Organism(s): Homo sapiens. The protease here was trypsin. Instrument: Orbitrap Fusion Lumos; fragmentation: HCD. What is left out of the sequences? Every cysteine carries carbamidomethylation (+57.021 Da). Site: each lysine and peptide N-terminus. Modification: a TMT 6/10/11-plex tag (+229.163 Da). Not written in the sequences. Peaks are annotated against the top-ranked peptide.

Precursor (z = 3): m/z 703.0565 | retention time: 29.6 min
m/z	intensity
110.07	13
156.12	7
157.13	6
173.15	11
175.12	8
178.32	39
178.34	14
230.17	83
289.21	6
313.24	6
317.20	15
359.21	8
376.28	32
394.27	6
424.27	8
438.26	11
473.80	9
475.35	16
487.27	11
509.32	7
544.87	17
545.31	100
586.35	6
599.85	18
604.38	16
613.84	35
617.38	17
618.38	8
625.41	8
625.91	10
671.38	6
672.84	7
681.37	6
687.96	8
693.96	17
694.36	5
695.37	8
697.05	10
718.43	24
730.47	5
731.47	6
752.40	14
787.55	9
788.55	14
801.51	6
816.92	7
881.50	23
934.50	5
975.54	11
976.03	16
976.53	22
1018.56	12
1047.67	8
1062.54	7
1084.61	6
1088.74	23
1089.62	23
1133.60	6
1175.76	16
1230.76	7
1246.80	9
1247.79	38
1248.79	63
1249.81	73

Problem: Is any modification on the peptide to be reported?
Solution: No, there is none to report.

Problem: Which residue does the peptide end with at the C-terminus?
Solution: Residue: lysine (K).

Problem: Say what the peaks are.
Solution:
- y1 +K, 376.28
- y2 +V, 475.35
- y4 +NE, 718.43
- y5 +Y, 881.50
- y6 +H, 1018.56
- b3^2 +KQC, 438.26
- b5 +VD, 1089.62
- b5^2, 545.31
- b6^2 +H, 613.84
- b7^2 +Y, 695.37
- b8^2 +N, 752.40
- b9^2 +E, 816.92
- precursor-H2O^3, 697.05
- imm H, 110.07
- cleaved tag, 230.17

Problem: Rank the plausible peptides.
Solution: KQCVDHYNEVK
Reliability: confident, 99%

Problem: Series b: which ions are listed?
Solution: b3, b5, b6, b7, b8 and b9.

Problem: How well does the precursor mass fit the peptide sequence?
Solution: Calculated m/z 703.0573 implies an error of -1.1 ppm.